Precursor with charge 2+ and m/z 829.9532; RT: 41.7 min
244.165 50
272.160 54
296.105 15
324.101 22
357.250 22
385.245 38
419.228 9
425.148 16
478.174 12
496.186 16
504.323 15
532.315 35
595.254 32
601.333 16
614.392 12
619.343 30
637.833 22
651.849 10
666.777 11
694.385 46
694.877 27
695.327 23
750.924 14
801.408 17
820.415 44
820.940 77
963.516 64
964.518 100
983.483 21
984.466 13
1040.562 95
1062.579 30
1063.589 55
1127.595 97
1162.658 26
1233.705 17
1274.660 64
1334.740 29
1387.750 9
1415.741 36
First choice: TGLLFSPDVDEKLPK [99%]
Molecular formula: C76H123N17O24; Theoretical neutral mass: 1657.8927 Da; Precursor error: -0.5 ppm; Explained intensity: 53%; Stretches of unproven order: T1-G2, P7-D10, E11-K12, P14-K15
Labelled peaks:
1127.595: y10
1040.562: y9
820.940: precursor-H2O²⁺
1274.660: y11
272.160: b3
244.165: y2
694.385: y12²⁺
385.245: b4
1415.741: b13
532.315: b5
619.343: b6
357.250: y3
637.833: y11²⁺
601.333: b6-H2O
750.924: y13²⁺
614.392: y5
1387.750: y12

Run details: Recorded for this sample: run type: standard. The experiment used HCD for fragmentation. The peptides are synthetic standards.